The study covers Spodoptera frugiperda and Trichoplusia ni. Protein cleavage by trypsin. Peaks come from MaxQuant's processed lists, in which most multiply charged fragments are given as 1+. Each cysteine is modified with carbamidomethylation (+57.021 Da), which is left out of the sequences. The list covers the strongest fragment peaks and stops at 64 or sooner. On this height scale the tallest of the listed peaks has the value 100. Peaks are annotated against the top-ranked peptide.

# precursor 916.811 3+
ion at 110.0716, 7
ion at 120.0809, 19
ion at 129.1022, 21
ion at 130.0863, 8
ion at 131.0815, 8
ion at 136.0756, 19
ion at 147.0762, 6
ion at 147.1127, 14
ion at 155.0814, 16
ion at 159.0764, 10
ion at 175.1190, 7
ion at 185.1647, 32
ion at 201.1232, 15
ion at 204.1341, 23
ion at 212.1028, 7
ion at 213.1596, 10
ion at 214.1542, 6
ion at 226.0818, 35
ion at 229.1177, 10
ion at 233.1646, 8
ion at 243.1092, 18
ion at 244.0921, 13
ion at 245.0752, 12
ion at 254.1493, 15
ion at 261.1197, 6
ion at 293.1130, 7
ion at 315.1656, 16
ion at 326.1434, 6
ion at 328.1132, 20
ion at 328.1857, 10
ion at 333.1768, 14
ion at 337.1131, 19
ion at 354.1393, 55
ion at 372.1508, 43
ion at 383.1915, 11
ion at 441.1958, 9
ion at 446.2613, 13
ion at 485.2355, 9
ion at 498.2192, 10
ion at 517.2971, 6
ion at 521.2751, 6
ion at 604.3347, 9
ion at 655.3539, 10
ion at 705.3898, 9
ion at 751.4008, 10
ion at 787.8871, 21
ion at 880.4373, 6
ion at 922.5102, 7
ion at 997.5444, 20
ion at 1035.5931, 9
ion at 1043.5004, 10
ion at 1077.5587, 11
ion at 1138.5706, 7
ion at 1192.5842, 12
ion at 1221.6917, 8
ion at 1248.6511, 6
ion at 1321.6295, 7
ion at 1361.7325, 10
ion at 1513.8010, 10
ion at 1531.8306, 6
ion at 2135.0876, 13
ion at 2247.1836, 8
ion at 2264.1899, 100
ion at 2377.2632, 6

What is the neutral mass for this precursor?
The calculation (m/z − 1.00728) × 3 returns 2747.411 Da.

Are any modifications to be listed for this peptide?
Modifications to report: none.

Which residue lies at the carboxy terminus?
It is lysine (K).

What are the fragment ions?
147.1127 [y1], 204.1341 [y2], 333.1768 [y3], 446.2613 [y4], 517.2971 [y5], 604.3347 [y6], 751.4008 [y7], 880.4373 [y8], 1043.5004 [y9], 2264.1899 [y21], 2377.2632 [y22], 244.0921 [b2], 372.1508 [b3], 485.2355 [b4], 129.1022 [y1-H2O], 130.0863 [y1-NH3], 315.1656 [y3-H2O], 2247.1836 [y21-NH3], 226.0818 [b2-H2O], 354.1393 [b3-H2O], 131.0815 [int(SA-CO)], 155.0814 [int(PG)], 159.0764 [int(SA)], 201.1232 [int(SL)], 212.1028 [int(PN)], 243.1092 [int(NQ)], 293.1130 [int(YE)], 655.3539 [int(PNSSLR)], 120.0809 [imm(F)], 136.0756 [imm(Y)]

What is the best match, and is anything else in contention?
ENQLPNSSLRPGILSVYEFSALEGK
Chance of being right: 0.99